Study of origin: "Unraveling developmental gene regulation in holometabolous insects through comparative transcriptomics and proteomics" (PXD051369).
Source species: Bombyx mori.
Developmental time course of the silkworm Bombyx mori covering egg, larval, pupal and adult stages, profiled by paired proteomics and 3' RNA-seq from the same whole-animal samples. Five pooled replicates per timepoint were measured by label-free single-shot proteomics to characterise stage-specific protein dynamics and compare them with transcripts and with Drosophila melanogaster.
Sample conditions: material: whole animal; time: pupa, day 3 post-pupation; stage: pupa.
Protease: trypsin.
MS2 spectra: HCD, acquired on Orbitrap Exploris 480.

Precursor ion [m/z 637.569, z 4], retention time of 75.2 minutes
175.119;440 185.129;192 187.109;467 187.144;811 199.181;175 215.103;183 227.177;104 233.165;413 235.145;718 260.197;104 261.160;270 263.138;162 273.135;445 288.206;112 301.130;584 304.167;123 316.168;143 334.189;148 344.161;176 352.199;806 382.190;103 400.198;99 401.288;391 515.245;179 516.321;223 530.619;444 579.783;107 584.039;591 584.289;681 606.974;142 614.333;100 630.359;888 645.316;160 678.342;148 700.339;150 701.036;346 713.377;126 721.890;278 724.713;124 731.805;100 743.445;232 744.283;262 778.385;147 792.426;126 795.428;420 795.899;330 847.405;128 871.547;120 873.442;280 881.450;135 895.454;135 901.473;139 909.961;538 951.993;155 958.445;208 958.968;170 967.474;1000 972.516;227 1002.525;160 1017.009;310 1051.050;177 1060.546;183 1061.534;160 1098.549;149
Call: TIHYVDGGDFGNREDKINDLLR
Confidence in the match: 0.99
PTMs: none; Explained intensity: 71%; Protein: Large ribosomal subunit protein uL30 (RpL7, Q5UAT4); Protein positions: 245-266; Species: Bombyx mori; Observed mass: 2546.247 Da; Stretches of unproven order: T1-I2, G8-D9, G11-D15
Fragment ions:
175.119 y1
187.109 internal-VD-CO
187.144 a2
199.181 internal-LL-CO
215.103 internal-VD
227.177 internal-LL
235.145 internal-YV-CO
263.138 internal-YV
273.135 internal-HY-CO
288.206 y2
301.130 internal-HY
334.189 b3-H2O
352.199 b3
400.198 internal-HYV
401.288 y3
516.321 y4
530.619 y13+++
584.039 y20++++
584.289 y20++++ 13C
606.974 y16+++
614.333 b5
630.359 y5
645.316 y17+++
678.342 y18+++
713.377 y12-NH3++
721.890 y12++
743.445 y6
778.385 y20+++
795.428 y13++
871.547 y7
881.450 y15++
909.961 y16++
958.968 y17-NH3++
967.474 y17++
1017.009 y18++
1098.549 y19++